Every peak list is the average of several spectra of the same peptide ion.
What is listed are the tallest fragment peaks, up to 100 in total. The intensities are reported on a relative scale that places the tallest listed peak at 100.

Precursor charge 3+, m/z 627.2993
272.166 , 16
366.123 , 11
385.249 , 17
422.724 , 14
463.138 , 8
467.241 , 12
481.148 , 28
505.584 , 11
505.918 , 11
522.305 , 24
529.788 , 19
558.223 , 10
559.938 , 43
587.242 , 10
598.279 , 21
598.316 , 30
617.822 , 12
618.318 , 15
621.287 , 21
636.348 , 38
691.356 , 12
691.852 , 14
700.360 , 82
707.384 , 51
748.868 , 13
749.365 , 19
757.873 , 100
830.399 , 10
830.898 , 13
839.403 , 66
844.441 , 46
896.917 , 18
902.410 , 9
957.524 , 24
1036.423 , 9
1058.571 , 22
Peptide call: SDYDFGHTLHANHLPR, very high
PTMs: none; Elemental formula: C83H118N26O25; Bond coverage: 13 of 15; Protein: Protein disulfide-isomerase (PDI, P52588); Position in protein: 192-207; Species: Zea mays; Stretches of unproven order: F5-G6, P15-R16
Peak identities: y13++ 757.87, y12++ 700.36, y14++ 839.40, y6 707.38, y7 844.44, y14+++ 559.94, y5 636.35, y10++ 598.32, b4 481.15, y8 957.52, y4 522.31, y9 1058.57, y15+++ 598.28, p-H2O+++ 621.29, y9++ 529.79, y13-NH3++ 749.37, y15++ 896.92, y3 385.25, y2 272.17, y11-NH3++ 618.32, y7++ 422.72, y12-NH3++ 691.85, y14-NH3++ 830.90, y13-H2O++ 748.87, y12-H2O++ 691.36, y11-H2O++ 617.82, y13+++ M+1 505.92, y13+++ 505.58, b3 366.12, b10++ 587.24, y14-H2O++ 830.40, b9 1036.42, b4-H2O 463.14

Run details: Species: Zea mays. Ion dissociation was performed by CID.